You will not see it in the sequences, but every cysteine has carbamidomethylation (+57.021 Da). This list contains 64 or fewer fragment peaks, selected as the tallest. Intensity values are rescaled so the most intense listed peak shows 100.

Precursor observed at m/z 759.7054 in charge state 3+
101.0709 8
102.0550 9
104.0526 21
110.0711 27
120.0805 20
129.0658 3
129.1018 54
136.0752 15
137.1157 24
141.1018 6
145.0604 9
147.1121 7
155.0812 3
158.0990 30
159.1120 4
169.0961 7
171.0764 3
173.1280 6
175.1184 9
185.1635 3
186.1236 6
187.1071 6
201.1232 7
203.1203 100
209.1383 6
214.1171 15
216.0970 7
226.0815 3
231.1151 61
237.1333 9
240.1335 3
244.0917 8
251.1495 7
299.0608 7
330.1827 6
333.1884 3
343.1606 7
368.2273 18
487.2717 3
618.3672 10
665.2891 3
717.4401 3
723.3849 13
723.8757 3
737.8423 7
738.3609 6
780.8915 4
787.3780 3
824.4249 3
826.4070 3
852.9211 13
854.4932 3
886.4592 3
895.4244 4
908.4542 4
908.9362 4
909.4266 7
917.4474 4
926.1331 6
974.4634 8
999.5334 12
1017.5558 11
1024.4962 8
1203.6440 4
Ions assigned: 368.2273 (y3); 618.3672 (y5); 717.4401 (y6); 854.4932 (y7); 1017.5558 (y8); 1203.6440 (y10); 723.3849 (y13^2); 780.8915 (y14^2); 852.9211 (y16^2); 917.4474 (y17^2); 974.4634 (y18^2); 231.1151 (b2); 330.1827 (b3); 908.9362 (y17-NH3^2); 203.1203 (a2); 145.0604 (int(GS)); 159.1120 (int(SV-CO)); 169.0961 (int(SV-H2O)); 186.1236 (int(VN-CO)); 187.1071 (int(SV)); 209.1383 (int(HV-CO)); 214.1171 (int(VN)); 216.0970 (int(QS)); 226.0815 (int(NE-H2O)); 237.1333 (int(HV)); 244.0917 (int(NE)); 251.1495 (int(HL)); 343.1606 (int(VNE)); 487.2717 (int(HVHL)); 101.0709 (Q immonium); 102.0550 (E immonium); 104.0526 (M immonium); 110.0711 (H immonium); 136.0752 (Y immonium)
Proposed sequence: MVVNEGSDGGQSVYHVHLHVL 0.99
Mods: none | Elemental formula: C99H153N29O31S | Calculated monoisotopic mass: 2276.1008 Da | Bond coverage: 12 of 20 | Protein: Adenosine 5'-monophosphoramidase HINT1 (HINT1, P49773) | Position in protein: 96-116 | Taxon: Homo sapiens | Stretches of unproven order: M1-V2, G6-S7, G9-Q11, S12-V13, H17-L18, H19-L21

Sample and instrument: The sample material stems from Homo sapiens. For these spectra the fragmentation method was HCD.